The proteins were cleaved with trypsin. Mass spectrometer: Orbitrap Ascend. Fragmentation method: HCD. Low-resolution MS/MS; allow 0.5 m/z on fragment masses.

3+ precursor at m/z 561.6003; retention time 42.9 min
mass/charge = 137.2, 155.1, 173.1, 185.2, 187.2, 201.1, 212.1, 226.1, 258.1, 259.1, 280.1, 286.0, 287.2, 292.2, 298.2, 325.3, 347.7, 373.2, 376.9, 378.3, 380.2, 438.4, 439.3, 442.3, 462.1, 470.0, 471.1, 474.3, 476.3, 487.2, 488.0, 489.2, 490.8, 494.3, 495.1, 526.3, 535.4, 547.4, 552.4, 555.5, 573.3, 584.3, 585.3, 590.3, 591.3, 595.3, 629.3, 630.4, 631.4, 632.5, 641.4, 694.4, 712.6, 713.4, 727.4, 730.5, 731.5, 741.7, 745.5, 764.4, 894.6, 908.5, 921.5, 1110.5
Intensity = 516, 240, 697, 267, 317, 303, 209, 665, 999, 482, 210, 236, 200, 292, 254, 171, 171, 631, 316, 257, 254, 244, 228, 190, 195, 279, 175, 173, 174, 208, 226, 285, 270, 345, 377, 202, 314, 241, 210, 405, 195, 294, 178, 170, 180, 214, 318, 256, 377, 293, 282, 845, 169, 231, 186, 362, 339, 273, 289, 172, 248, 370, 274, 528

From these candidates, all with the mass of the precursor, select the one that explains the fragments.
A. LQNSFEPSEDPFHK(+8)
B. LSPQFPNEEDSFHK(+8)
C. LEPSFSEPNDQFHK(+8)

B; LSPQFPNEEDSFHK(+8). For the b and y ions, the match counts are 6 for A, 13 for B and 6 for C.

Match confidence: 99%
Explained peaks: y(1) 155.1, y(2) 292.2, y(4) 526.3, y(5) 641.4, y(9) 1110.5, y(10)++ 629.3, y(12)++ 741.7, y(12)+++ 495.1, b(2) 201.1, b(3) 298.2, b(5) 573.3, y(1)-H2O 137.2, b(3)-H2O 280.1, a(2) 173.1